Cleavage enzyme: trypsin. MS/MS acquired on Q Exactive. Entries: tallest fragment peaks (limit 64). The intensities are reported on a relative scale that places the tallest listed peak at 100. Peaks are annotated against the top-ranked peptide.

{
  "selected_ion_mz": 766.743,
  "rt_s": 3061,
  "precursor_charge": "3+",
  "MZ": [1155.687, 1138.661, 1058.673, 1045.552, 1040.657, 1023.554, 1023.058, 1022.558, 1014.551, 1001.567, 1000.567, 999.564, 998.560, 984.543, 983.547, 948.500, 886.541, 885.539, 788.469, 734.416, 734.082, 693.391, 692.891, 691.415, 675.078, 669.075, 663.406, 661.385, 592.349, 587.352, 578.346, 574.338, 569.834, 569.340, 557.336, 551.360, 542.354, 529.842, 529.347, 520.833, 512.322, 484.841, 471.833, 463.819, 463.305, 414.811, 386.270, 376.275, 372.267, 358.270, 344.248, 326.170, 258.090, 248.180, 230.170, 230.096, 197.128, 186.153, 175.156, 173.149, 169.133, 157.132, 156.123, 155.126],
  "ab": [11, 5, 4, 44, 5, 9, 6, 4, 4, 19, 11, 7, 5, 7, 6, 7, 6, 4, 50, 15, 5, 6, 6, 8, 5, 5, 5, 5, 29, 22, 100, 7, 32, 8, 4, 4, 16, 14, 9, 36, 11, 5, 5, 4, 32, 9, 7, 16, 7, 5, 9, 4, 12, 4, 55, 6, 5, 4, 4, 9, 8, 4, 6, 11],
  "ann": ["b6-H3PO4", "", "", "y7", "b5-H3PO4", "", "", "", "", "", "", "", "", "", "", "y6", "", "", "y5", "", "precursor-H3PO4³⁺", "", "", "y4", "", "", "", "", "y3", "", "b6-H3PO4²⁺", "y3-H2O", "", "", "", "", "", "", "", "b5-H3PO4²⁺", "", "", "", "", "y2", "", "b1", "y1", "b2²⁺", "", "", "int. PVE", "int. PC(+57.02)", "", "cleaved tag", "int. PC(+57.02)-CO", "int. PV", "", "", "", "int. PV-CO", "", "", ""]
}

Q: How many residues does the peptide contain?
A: The peptide is 13 residues long.

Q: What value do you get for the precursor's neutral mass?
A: Evaluating 3 × (m/z − 1.00728) gives 2297.207 Da.

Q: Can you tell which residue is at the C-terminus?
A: That is lysine (K).

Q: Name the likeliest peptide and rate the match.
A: (+229.16)-RK(+229.16)LS(+79.97)DDPC(+57.02)PVESK(+229.16)
How sure: firm, 99%
Not ruled out: nothing close

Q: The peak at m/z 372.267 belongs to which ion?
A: Assignment for m/z 372.267: b2²⁺, i.e. the first 2 residues (RK), charge 2+.

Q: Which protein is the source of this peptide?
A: Mediator of RNA polymerase II transcription subunit 14 (MED14, O60244), residues 614 to 626.

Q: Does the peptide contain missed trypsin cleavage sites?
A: Missed cleavage count: 2; located after R1 and K2.

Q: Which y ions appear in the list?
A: y1, y2, y3, y4, y5, y6 and y7.